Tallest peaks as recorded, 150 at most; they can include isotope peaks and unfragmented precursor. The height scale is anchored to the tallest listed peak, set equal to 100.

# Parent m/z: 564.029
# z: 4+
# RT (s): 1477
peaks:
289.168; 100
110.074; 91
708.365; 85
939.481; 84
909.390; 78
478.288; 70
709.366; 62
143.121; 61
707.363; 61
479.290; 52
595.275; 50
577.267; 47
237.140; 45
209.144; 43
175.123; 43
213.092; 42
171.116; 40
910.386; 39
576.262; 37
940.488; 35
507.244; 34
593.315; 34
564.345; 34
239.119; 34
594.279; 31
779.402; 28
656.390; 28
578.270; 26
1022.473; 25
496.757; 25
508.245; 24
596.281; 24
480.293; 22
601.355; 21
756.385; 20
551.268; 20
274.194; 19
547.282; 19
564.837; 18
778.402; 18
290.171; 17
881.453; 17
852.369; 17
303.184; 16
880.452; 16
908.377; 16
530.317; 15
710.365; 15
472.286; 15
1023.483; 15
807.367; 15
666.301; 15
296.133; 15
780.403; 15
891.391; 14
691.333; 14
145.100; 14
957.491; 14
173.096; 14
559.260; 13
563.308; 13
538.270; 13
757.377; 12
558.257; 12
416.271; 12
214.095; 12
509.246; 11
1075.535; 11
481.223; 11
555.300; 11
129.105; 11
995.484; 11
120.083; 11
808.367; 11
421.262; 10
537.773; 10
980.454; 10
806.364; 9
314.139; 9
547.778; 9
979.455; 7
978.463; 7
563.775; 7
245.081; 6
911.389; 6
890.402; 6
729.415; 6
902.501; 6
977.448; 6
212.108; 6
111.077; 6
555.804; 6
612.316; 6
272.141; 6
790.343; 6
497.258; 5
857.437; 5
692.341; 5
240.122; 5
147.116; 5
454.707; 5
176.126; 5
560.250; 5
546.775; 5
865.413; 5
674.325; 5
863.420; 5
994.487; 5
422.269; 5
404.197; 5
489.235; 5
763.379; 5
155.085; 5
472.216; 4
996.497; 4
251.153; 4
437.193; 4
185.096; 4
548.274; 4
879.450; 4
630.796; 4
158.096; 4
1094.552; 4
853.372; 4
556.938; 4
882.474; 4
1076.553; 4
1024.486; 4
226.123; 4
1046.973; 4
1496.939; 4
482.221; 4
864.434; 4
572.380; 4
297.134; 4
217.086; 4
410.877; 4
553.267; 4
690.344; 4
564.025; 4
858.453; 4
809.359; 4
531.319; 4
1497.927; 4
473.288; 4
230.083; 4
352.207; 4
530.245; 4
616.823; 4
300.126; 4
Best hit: (+42.01)-WVLKHTGPNSPDTANDGFVR
Confidence: possible, 60%
Precursor neutral mass: 2252.087 Da
Peak assignments:
110.07	imm. H
593.32	y5
120.08	imm. F
421.26	y3
977.45	y9-NH3
111.08	imm. H M+1
422.27	y3 M+1

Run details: Taxon: Homo sapiens. Precursors were fragmented using HCD.